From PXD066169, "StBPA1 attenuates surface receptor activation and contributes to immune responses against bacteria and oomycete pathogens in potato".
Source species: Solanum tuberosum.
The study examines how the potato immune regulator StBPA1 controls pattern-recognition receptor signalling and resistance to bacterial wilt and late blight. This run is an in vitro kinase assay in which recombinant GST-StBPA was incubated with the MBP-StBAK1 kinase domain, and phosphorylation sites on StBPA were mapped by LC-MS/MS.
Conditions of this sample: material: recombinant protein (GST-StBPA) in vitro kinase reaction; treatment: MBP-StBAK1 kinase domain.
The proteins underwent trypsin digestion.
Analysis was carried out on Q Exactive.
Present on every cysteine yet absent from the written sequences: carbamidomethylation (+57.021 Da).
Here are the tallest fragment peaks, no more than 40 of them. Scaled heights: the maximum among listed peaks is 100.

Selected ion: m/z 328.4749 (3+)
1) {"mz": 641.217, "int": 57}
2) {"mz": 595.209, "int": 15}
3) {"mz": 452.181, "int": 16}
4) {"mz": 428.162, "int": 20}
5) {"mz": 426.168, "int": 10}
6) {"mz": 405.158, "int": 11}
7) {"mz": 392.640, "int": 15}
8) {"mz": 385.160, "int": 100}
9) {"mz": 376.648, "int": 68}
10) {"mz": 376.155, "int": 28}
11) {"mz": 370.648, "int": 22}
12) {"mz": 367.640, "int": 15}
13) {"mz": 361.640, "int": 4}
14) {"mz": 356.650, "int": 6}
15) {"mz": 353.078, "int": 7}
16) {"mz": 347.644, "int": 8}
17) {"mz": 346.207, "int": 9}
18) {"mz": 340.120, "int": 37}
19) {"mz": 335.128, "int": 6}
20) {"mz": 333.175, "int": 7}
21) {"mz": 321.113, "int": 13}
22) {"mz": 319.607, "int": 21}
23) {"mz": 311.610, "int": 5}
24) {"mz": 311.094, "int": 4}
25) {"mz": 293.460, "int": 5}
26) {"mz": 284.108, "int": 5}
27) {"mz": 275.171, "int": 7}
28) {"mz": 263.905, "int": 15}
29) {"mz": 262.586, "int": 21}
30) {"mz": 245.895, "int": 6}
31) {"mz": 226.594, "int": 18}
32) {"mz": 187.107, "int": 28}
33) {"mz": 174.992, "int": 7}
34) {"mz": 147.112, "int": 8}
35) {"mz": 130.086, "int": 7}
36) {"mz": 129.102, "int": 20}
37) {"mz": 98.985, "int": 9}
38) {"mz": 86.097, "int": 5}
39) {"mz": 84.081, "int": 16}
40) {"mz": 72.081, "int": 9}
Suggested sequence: DVGVDNAGAK and a calcium ion in place of two protons (+37.947 Da), position not fixed by the fragments 0.90
Protein match: Maltose/maltodextrin-binding periplasmic protein (malE, P0AEX9); Protein's organism: Escherichia coli
Assigned peaks: 385.160 = y8++; 376.648 = y8-NH3++; 376.155 = y8-H2O++; 187.107 = a2; 129.102 = y1-H2O; 84.081 = imm K-NH3; 595.209 = y6-H2O; 346.207 = y4; 72.081 = imm V; 147.112 = y1; 347.644 = y7-H2O++; 275.171 = y3; 130.086 = y1-NH3; 356.650 = y7++